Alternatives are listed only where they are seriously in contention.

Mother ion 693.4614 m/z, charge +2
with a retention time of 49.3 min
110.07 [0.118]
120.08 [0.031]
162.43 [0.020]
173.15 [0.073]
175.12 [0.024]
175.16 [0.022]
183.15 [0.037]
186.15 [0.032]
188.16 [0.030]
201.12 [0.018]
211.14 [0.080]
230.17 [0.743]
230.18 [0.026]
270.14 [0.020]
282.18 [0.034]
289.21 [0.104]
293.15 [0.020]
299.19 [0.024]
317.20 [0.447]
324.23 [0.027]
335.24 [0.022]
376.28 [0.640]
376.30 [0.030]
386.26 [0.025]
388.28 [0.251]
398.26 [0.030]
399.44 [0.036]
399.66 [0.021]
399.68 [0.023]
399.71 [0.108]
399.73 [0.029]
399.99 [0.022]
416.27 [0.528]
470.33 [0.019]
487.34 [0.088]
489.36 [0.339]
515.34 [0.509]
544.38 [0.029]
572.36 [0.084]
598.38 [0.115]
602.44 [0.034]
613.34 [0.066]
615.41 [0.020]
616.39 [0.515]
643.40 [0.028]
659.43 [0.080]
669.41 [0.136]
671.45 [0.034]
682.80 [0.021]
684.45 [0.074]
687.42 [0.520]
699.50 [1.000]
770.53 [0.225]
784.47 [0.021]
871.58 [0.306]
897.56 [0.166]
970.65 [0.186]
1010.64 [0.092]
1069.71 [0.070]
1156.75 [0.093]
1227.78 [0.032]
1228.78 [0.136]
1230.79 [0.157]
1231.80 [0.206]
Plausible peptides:
* (tmt)-SVVTAPIIK(tmt): confident
Calculated monoisotopic mass: 1384.9059 Da
Bonds covered: 8 of 8
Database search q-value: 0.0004
Protein's organism: Rattus norvegicus
Observed mass: 1384.908 Da
Ions assigned: int(PI-28) = 183.15, int(VT) = 201.12, int(PI) = 211.14, cleaved tag = 230.17, int(TAP) = 270.14, int(API) = 282.18, a1 = 289.21, b1 = 317.20, int(PII) = 324.23, y1 = 376.28, a2 = 388.28, b2-18 = 398.26, b2 = 416.27, a3 = 487.34, y2 = 489.36, b3 = 515.34, b4-18 = 598.38, y3 = 602.44, b4 = 616.39, a5 = 659.43, b5-18 = 669.41, prec-18(2+) = 684.45, b5 = 687.42, y4 = 699.50, y5 = 770.53, b6 = 784.47, y6 = 871.58, b7 = 897.56, y7 = 970.65, b8 = 1010.64, y8 = 1069.71

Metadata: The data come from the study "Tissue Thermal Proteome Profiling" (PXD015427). Species: Rattus norvegicus. Protease: trypsin. Data were collected with HCD fragmentation on Q Exactive.